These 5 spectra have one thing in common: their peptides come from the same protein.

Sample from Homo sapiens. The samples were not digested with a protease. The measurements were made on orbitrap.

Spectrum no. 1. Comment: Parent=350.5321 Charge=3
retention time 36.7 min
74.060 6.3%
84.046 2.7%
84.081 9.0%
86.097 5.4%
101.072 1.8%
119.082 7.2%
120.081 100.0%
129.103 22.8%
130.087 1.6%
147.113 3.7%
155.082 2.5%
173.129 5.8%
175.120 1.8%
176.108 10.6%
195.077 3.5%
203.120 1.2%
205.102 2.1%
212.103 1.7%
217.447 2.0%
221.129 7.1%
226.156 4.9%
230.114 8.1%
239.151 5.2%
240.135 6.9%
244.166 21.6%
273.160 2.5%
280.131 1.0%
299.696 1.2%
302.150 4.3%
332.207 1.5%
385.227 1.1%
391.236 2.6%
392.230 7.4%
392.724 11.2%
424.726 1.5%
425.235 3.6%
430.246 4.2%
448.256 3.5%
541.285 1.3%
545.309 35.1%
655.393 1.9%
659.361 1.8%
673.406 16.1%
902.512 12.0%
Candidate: FTQKPGFPK - very strong, 99%
Fragment ions: {"y1": 147.113, "y1++": 74.060, "y2": 244.166, "y3": 391.236, "y4": 448.256, "y5": 545.309, "y5++": 273.160, "y6": 673.406, "y8": 902.512, "b6": 659.361, "y1-H2O": 129.103, "y1-NH3": 130.087, "y2-H2O": 226.156, "y4-H2O": 430.246, "y7-NH3++": 392.724, "a2": 221.129, "int(PG)": 155.082, "int(TQ-H2O)": 212.103, "int(TQ)": 230.114, "int(PGF)": 302.150, "imm(Q-NH3)": 84.046, "imm(K-NH3)": 84.081, "imm(Q)": 101.072, "imm(F)": 120.081}

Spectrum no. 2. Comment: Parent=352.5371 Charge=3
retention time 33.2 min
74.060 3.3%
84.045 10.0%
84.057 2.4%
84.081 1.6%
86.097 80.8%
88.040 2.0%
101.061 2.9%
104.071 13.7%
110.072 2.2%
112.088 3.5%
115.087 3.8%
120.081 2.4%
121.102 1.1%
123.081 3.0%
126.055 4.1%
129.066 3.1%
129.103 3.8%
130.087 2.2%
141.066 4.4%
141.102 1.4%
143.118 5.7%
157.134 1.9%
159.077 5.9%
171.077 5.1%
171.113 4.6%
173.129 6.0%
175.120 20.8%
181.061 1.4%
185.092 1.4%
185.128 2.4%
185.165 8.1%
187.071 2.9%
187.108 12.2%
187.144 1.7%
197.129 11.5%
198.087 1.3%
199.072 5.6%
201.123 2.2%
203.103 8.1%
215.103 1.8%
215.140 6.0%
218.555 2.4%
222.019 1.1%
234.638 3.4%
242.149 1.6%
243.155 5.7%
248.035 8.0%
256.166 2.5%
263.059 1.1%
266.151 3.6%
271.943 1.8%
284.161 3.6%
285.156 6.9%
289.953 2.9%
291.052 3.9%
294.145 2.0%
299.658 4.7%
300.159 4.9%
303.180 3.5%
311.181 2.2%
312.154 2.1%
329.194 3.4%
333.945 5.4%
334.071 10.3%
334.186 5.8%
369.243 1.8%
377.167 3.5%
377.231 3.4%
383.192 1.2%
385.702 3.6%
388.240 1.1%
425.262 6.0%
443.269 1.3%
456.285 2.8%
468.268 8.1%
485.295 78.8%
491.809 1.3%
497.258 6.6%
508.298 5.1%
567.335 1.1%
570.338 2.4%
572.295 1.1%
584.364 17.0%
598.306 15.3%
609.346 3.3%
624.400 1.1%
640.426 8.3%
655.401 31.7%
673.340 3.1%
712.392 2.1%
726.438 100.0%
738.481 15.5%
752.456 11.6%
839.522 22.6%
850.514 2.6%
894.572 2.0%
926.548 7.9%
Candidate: ESIAAVPGRR - very strong, 99%
Fragment ions: {"y1": 175.120, "y3": 388.240, "y4": 485.295, "y5": 584.364, "y6": 655.401, "y7": 726.438, "y8": 839.522, "y9": 926.548, "y4-NH3": 468.268, "y4-NH3++": 234.638, "y5-NH3": 567.335, "b2-H2O": 199.072, "b3-H2O": 312.154, "b4-H2O": 383.192, "int(AV-CO)": 143.118, "int(IA-CO)": 157.134, "int(AV)": 171.113, "int(SI-CO)": 173.129, "int(IA)": 185.128, "int(VP)": 197.129, "int(SI)": 201.123, "int(AAV)": 242.149, "int(IAA)": 256.166, "int(PGR)": 311.181, "imm(E-H2O)": 84.045, "imm(L/I)": 86.097, "imm(R-NH3)": 112.088}

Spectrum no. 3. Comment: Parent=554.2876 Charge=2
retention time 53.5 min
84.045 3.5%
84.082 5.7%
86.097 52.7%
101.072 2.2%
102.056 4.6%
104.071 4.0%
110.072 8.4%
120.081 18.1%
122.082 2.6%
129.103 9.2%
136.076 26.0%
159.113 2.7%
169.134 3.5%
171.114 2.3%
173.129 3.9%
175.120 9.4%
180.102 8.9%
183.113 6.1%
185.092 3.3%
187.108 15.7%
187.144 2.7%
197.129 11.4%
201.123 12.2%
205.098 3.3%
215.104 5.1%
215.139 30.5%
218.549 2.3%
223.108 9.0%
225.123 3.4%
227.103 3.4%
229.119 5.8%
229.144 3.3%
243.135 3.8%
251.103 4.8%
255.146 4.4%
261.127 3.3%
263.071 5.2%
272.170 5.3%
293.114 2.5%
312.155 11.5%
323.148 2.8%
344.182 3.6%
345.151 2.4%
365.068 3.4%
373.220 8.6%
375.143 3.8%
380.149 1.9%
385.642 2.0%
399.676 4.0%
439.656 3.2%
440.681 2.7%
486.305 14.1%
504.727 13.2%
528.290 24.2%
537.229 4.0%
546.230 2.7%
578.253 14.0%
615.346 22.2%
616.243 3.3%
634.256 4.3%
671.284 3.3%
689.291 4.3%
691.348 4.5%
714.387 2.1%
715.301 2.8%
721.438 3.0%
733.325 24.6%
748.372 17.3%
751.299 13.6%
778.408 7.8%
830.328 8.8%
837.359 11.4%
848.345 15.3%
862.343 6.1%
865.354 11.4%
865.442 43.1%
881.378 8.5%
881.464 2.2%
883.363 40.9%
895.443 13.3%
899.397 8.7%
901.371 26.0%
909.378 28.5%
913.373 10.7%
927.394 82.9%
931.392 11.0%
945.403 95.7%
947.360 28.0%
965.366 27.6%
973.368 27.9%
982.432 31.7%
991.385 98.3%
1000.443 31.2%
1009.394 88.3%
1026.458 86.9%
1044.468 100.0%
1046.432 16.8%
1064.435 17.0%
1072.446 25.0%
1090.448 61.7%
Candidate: EISYEITPR - very strong, 99%
Fragment ions: {"y1": 175.120, "y2": 272.170, "y3": 373.220, "y4": 486.305, "y5": 615.346, "y6": 778.408, "y7": 865.442, "b2": 243.135, "y2-NH3": 255.146, "b2-H2O": 225.123, "b3-H2O": 312.155, "a1": 102.056, "a2": 215.139, "imm(E-H2O)": 84.045, "imm(L/I)": 86.097, "imm(Y)": 136.076}

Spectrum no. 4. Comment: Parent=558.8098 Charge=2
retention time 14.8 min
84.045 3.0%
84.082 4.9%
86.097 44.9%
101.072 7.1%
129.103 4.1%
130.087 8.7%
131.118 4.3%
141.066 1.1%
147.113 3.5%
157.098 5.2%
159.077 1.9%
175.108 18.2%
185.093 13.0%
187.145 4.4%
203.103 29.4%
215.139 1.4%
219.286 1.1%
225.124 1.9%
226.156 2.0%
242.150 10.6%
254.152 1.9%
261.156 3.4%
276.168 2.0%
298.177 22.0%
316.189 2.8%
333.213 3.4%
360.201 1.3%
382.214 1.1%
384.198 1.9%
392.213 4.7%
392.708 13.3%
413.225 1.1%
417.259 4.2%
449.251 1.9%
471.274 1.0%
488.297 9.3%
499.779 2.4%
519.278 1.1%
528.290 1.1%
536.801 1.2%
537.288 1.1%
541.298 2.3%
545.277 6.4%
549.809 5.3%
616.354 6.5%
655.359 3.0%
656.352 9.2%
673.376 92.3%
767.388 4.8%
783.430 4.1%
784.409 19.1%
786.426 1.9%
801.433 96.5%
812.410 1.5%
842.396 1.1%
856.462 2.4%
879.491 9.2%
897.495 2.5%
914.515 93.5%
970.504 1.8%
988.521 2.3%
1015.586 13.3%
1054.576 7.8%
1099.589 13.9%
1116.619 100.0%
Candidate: TTIQGQARNK - very strong, 99%
Fragment ions: {"y1": 147.113, "y2": 261.156, "y3": 417.259, "y4": 488.297, "y5": 616.354, "y6": 673.376, "y7": 801.433, "y8": 914.515, "b2": 203.103, "b3": 316.189, "b8": 856.462, "b9": 970.504, "y1-H2O": 129.103, "y1-NH3": 130.087, "y4-NH3": 471.274, "y6-NH3": 656.352, "y7-NH3": 784.409, "y7-NH3++": 392.708, "y8-NH3": 897.495, "y8-NH3++": 449.251, "y9-NH3++": 499.779, "b2-H2O": 185.093, "b3-H2O": 298.177, "a2": 175.108, "p-H2O++": 549.809, "p": 1116.619, "int(TI-CO)": 187.145, "int(TI)": 215.139, "int(IQ)": 242.150, "int(GQAR)": 413.225, "imm(Q-NH3)": 84.045, "imm(K-NH3)": 84.082, "imm(L/I)": 86.097, "imm(Q)": 101.072}

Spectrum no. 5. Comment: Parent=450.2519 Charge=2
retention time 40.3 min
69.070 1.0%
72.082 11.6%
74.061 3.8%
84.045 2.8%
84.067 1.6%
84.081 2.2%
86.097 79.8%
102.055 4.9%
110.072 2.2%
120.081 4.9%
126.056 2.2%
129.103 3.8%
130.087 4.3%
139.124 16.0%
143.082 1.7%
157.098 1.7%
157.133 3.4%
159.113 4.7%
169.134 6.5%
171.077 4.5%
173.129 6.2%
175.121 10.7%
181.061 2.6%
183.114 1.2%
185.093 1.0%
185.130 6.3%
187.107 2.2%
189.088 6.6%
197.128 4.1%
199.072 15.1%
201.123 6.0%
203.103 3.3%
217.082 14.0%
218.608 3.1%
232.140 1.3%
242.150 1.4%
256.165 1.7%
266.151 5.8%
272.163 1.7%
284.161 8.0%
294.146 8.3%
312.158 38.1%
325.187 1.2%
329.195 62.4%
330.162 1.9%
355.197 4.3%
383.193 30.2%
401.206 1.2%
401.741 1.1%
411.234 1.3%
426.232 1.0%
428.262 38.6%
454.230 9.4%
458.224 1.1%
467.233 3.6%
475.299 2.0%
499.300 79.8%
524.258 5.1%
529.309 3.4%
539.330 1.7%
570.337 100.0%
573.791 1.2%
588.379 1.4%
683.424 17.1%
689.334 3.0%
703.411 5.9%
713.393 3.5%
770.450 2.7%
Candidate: ESIAAVPGR - very strong, 99%
Fragment ions: {"y1": 175.121, "y2": 232.140, "y3": 329.195, "y4": 428.262, "y5": 499.300, "y6": 570.337, "y7": 683.424, "y8": 770.450, "b2": 217.082, "b3": 330.162, "b4": 401.206, "y4-NH3": 411.234, "b2-H2O": 199.072, "b3-H2O": 312.158, "b4-H2O": 383.193, "b5-H2O": 454.230, "a1": 102.055, "a2": 189.088, "int(AA)": 143.082, "int(IA-CO)": 157.133, "int(VP-CO)": 169.134, "int(SI-CO)": 173.129, "int(SI-H2O)": 183.114, "int(IA)": 185.130, "int(VP)": 197.128, "int(SI)": 201.123, "int(AAV)": 242.150, "int(IAA)": 256.165, "int(SIA)": 272.163, "int(AVPG)": 325.187, "imm(V)": 72.082, "imm(E-H2O)": 84.045, "imm(L/I)": 86.097}

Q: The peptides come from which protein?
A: Bromodomain adjacent to zinc finger domain protein 2A (BAZ2A, Q9UIF9).